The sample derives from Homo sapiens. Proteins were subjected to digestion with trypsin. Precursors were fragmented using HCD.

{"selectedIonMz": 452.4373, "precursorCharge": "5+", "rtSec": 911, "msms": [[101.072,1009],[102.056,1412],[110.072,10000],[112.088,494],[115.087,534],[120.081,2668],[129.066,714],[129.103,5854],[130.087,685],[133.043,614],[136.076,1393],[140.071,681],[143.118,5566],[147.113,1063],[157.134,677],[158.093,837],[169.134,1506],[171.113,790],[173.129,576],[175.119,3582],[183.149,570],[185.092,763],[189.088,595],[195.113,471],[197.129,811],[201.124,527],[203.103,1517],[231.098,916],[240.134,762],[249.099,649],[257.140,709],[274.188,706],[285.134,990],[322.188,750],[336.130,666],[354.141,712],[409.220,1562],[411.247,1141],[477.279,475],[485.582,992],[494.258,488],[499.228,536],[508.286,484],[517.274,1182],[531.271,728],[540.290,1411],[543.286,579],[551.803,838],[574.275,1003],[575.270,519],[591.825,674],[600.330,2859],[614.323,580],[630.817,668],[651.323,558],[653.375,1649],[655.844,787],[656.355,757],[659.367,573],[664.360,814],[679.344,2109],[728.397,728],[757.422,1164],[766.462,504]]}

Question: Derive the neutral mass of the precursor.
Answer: Subtract 1.00728 from the m/z and multiply the result by 5: 2257.150 Da.

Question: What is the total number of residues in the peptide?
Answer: 19 residues long.

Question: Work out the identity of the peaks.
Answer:
Q immonium 101.072
E immonium 102.056
R-NH3 immonium 112.088
y3^3+ 130.087
C(cam) immonium 133.043
a2 143.118
y1-NH3 158.093
b2 171.113
y1 175.119
y8^2+ 508.286
y9-NH3^2+ 543.286
y9^2+ 551.803
y10^2+ 600.330
y11-NH3^2+ 655.844
y11^2+ 664.360

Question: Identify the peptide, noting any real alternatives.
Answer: GITEEC(+57.02)LKQPSLEQKEGRR
Estimated probability: 0.99

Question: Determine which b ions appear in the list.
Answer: b2.